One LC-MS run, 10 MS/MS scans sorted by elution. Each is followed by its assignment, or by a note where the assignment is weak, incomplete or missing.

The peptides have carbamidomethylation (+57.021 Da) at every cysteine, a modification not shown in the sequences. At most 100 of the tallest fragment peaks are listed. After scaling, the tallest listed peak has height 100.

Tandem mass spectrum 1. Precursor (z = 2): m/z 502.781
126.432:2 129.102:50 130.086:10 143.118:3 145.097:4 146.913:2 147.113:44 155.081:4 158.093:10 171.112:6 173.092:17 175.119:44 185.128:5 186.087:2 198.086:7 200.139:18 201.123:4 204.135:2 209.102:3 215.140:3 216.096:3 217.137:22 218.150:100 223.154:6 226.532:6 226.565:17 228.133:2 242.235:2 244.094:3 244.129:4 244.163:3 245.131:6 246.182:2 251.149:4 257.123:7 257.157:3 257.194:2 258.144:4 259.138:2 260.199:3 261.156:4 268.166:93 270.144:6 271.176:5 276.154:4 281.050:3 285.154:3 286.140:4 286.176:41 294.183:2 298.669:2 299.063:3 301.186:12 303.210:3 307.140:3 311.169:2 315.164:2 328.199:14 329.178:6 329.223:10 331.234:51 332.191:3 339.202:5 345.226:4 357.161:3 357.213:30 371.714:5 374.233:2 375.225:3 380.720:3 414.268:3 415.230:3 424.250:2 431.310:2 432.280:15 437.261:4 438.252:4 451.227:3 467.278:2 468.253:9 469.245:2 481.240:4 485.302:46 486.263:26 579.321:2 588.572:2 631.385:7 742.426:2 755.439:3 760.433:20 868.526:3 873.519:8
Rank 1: MLEEAKKR (65%)
What each peak is: 158.093 y1-17, 175.119 y1, 217.137 a2, 245.131 b2, 303.210 y2, 371.714 y6-18^2, 380.720 y6^2, 431.310 y3, 437.261 y7^2, 631.385 y5, 742.426 y6-18, 760.433 y6, 873.519 y7

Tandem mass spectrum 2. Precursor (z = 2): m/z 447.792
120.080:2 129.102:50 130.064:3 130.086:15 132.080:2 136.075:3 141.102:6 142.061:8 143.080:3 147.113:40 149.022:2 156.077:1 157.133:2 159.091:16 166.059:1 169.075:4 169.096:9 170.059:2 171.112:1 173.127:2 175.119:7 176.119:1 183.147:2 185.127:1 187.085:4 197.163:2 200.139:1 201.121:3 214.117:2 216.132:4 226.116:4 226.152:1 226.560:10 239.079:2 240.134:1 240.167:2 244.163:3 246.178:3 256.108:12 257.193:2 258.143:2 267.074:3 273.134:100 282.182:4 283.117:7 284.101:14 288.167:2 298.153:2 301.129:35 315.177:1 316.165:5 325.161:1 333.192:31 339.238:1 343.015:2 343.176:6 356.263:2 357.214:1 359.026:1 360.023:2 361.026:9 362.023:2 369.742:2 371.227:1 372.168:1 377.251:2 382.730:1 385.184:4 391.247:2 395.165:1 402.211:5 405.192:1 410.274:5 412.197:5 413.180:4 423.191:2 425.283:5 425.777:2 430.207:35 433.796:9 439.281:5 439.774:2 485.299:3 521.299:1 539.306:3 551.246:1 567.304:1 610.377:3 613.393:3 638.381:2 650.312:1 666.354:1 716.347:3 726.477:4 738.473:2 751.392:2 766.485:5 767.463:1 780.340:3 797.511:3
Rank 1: no reliable match

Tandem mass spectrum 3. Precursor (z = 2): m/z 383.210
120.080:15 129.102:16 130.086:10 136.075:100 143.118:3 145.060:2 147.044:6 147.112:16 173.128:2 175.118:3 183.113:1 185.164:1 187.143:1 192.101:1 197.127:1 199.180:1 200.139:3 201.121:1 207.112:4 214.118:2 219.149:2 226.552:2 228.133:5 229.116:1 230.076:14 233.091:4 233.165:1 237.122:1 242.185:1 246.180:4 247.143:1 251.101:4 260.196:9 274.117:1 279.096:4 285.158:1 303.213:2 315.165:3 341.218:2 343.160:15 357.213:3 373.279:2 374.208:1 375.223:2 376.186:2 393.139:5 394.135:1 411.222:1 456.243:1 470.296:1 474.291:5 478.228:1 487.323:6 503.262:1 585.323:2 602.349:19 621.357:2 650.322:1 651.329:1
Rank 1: GAVDYLK (40%)
What each peak is: 129.102 y1-18, 130.086 y1-17, 136.075 imm Y, 147.112 y1, 200.139 a3, 228.133 b3, 242.185 y2-18, 251.101 internal DY-28, 260.196 y2, 279.096 internal DY, 315.165 a4, 343.160 b4, 374.208 prec-18^2

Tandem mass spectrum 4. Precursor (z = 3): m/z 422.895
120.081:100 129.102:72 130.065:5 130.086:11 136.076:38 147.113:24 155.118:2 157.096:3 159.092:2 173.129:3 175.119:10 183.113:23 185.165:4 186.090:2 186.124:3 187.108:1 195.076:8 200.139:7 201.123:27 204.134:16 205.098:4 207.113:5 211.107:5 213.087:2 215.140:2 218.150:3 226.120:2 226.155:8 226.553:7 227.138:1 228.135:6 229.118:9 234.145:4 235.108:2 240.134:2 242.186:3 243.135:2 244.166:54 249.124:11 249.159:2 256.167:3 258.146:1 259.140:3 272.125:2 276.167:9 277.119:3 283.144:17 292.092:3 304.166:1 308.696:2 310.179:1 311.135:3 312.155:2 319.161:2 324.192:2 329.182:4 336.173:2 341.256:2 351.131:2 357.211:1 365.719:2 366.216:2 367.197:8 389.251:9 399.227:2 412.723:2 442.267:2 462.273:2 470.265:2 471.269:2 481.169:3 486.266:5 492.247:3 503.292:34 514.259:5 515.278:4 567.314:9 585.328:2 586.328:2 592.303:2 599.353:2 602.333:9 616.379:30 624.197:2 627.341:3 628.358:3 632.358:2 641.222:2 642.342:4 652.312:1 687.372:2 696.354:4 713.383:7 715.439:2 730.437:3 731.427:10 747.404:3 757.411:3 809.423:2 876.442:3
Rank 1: FYAKEIGVDPK (75%)
What each peak is: 120.081 imm F, 129.102 y1-18, 130.086 y1-17, 136.076 imm Y, 147.113 y1, 226.155 y2-18, 227.138 y2-17, 244.166 y2, 258.146 y5^2, 272.125 internal GVD, 283.144 a2, 311.135 b2, 312.155 internal VDP, 329.182 internal AKE, 442.267 internal AKEI, 470.265 y9-17^2, 492.247 internal YAKE, 515.278 y5, 628.358 y6, 757.411 y7, 809.423 b7

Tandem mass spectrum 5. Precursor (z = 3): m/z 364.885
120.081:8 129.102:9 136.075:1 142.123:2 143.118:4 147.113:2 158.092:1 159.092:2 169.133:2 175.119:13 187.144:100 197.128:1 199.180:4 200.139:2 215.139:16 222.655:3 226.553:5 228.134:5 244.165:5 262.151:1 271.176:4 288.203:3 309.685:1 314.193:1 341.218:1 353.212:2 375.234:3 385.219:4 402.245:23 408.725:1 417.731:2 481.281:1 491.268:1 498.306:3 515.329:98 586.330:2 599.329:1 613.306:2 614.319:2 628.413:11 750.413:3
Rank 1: ITKDFLLSR (70%)
What each peak is: 120.081 imm F, 158.092 y1-17, 175.119 y1, 187.144 a2, 197.128 b2-18, 215.139 b2, 262.151 y2, 309.685 y5-17^2, 375.234 y3, 481.281 y8-18^2, 750.413 y6

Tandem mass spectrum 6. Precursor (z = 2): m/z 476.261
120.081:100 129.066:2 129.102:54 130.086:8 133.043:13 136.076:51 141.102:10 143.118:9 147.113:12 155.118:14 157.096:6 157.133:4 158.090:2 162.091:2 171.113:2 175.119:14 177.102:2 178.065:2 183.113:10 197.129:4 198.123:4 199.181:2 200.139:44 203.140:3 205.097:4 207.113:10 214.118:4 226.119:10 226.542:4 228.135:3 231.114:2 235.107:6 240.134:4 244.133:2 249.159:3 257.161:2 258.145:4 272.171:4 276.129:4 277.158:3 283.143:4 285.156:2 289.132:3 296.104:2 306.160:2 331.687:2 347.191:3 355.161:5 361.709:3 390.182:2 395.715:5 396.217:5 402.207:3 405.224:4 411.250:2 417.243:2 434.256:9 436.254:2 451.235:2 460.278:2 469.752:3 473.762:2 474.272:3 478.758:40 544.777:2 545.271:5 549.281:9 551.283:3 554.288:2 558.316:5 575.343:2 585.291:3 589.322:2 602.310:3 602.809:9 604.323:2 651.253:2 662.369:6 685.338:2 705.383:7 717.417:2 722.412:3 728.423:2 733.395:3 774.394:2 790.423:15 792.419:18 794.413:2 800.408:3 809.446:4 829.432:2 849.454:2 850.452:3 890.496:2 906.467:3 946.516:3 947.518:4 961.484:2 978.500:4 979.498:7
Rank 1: KAYEAELK (35%)
What each peak is: 129.102 y1-18, 130.086 y1-17, 136.076 imm Y, 147.113 y1, 183.113 b2-17, 200.139 b2, 460.278 y4, 545.271 b5-18, 589.322 y5

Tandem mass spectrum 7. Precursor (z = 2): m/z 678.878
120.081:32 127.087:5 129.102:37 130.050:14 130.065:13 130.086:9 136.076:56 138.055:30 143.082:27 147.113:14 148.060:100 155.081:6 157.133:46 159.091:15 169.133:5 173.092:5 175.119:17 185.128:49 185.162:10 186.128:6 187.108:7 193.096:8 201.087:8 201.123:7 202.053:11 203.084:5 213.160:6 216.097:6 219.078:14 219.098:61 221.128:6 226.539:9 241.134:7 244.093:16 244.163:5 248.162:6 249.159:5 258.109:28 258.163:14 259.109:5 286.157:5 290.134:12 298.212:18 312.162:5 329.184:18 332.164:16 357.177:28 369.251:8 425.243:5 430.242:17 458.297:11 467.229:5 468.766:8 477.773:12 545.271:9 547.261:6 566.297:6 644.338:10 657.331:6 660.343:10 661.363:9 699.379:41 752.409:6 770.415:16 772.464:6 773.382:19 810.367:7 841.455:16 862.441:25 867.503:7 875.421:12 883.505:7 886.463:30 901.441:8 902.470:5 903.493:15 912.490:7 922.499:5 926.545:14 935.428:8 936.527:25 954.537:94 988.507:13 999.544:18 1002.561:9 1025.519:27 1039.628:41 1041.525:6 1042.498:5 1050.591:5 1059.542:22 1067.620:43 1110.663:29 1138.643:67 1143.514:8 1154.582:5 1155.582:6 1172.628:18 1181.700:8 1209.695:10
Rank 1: no peptide assigned

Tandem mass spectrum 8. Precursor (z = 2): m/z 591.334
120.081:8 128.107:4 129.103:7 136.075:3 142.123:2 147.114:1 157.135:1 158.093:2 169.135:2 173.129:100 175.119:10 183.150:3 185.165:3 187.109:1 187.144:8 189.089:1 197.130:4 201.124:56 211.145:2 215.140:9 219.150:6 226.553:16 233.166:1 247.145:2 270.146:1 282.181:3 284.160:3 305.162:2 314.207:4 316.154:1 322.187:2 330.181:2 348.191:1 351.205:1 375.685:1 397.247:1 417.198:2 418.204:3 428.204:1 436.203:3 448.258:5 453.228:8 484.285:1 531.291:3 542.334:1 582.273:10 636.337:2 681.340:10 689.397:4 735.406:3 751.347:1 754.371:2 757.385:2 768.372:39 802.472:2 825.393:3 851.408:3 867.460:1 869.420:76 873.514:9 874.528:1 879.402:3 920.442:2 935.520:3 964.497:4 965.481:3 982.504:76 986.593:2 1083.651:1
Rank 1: FVTVVSTPFGK (75%)
What each peak is: 120.081 imm F, 129.103 y1-18, 147.114 y1, 187.109 y2-17, 219.150 a2, 247.145 b2, 330.181 b3-18, 348.191 b3, 351.205 y3, 448.258 y4, 531.291 y5-18, 636.337 y6, 735.406 y7, 935.520 y9
Apparently also in the isolation window: TVITSVEMFR (2+), giving 175.119 y1, 201.124 b2, 314.207 b3, 322.187 y2, 453.228 y3, 582.273 y4, 681.340 y5, 768.372 y6, 869.420 y7, 982.504 y8

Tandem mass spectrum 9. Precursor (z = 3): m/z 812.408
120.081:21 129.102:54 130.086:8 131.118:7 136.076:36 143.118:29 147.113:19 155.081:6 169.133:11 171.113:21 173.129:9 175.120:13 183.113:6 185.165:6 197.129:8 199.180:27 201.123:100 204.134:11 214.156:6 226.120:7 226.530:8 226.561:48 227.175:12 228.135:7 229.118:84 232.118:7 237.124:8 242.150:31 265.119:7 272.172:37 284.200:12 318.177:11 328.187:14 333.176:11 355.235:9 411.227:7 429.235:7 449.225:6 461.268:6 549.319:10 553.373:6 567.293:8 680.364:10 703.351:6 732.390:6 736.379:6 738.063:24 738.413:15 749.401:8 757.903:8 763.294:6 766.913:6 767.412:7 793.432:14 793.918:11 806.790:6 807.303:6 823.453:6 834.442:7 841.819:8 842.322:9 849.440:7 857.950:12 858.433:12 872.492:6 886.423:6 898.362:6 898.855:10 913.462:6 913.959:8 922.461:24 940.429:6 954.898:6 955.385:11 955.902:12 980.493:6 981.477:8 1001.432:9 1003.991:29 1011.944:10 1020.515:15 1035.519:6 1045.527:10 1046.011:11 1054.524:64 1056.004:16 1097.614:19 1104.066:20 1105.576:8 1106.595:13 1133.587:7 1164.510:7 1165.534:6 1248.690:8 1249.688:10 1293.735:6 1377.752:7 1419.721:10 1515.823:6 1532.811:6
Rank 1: no reliable match

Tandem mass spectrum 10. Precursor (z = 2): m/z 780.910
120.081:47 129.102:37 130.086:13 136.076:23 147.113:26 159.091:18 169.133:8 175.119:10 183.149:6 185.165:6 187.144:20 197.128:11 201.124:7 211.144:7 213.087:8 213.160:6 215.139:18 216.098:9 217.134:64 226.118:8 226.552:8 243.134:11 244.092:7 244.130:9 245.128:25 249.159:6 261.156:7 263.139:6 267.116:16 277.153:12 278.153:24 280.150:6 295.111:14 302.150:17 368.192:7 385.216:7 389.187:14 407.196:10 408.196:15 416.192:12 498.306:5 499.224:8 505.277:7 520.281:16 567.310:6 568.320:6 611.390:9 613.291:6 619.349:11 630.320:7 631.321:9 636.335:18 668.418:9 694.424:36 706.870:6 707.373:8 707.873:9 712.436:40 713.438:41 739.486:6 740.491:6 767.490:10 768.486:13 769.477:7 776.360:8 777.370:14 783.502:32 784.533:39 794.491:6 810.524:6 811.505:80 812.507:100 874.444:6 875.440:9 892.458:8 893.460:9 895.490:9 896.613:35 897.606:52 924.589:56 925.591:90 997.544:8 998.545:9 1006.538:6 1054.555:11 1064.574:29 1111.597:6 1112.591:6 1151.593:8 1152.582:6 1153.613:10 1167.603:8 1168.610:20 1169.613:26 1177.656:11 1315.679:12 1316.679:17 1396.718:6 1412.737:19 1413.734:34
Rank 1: MYIVGIDLGGTFFK (70%)
What each peak is: 120.081 imm F, 129.102 y1-18, 130.086 y1-17, 136.076 imm Y, 147.113 y1, 267.116 a2, 277.153 y2-17, 295.111 b2, 385.216 y7^2, 408.196 b3, 706.870 y13-17^2, 707.373 y13-17^2 13C, 707.873 y13-17^2 13C2, 997.544 y9, 998.545 y9 13C, 1054.555 y10, 1412.737 y13-17

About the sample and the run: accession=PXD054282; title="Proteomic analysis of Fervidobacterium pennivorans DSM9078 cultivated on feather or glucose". The sample derives from Fervidobacterium pennivorans DSM 9078. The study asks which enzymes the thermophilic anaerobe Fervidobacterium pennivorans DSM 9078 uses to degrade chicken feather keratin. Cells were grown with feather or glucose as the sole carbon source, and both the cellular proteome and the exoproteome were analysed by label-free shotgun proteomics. Cleaved with trypsin. The spectra were recorded on Orbitrap Exploris 480.